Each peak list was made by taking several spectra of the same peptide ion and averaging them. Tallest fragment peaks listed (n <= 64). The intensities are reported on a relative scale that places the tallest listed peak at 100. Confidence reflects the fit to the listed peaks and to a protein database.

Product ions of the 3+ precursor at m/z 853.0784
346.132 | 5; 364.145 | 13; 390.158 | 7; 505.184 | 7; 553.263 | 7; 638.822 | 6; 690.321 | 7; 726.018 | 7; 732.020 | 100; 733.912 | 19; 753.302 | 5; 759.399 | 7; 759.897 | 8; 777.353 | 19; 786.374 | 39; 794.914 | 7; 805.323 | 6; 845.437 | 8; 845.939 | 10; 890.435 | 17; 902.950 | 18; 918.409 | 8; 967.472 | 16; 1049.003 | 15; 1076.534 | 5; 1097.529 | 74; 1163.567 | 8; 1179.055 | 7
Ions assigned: {"y5": 553.263, "y6": 690.321, "y7": 777.353, "y8": 890.435, "y10": 1076.534, "y11": 1163.567, "y12²⁺": 638.822, "y14²⁺": 759.399, "y15²⁺": 794.914, "y16²⁺": 845.437, "y17²⁺": 902.950, "y18²⁺": 967.472, "y19²⁺": 1049.003, "y20²⁺": 1097.529, "y20³⁺": 732.020, "y21²⁺": 1179.055, "y21³⁺": 786.374, "b3": 364.145, "b6": 753.302, "b3-H2O": 346.132, "internal PYE": 390.158, "internal PYED": 505.184, "y14²⁺ M+1": 759.897, "y16²⁺ M+1": 845.939}
Peptide matches:
1) EAYPYEDTAQLLSSVISHYGASR - 99%
Modifications: none
Cleavages seen: 15 of 22
Stretches of unproven order: E1-A2, Q10-L11, S14-V15, Y19-R23

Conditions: Sample: Zea mays. Fragmentation by CID.